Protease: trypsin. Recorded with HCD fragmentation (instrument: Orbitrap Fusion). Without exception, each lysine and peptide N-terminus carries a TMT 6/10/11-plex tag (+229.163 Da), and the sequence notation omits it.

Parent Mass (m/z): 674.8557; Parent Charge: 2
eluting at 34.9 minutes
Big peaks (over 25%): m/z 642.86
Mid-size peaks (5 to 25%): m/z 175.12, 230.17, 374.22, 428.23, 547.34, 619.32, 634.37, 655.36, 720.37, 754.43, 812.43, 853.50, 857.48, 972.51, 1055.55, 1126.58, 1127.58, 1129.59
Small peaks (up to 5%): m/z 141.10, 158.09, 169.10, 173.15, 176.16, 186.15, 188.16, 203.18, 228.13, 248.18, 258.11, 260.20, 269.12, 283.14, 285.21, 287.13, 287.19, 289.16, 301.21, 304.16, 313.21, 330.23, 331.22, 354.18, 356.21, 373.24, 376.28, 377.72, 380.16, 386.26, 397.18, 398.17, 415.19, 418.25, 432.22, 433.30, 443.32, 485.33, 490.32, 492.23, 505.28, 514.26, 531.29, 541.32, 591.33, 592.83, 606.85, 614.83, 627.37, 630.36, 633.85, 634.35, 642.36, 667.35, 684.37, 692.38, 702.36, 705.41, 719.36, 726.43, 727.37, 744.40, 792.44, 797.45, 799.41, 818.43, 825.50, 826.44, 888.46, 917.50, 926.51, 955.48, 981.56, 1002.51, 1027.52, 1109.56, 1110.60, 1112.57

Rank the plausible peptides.
* M[Oxidation]DINVVQER (confidence 99%)

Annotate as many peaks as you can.
m/z 175.12: y1
m/z 304.16: y2
m/z 432.22: y3
m/z 531.29: y4
m/z 630.36: y5
m/z 744.40: y6
m/z 857.48: y7
m/z 972.51: y8
m/z 492.23: b2
m/z 719.36: b4
m/z 818.43: b5
m/z 917.50: b6
m/z 158.09: y1-NH3
m/z 287.13: y2-NH3
m/z 415.19: y3-NH3
m/z 514.26: y4-NH3
m/z 727.37: y6-NH3
m/z 955.48: y8-NH3
m/z 428.23: b2-CH4SO
m/z 541.32: b3-CH4SO
m/z 655.36: b4-CH4SO
m/z 754.43: b5-CH4SO
m/z 853.50: b6-CH4SO
m/z 981.56: b7-CH4SO
m/z 1110.60: b8-CH4SO
m/z 642.86: precursor-CH4SO++
m/z 230.17: cleaved tag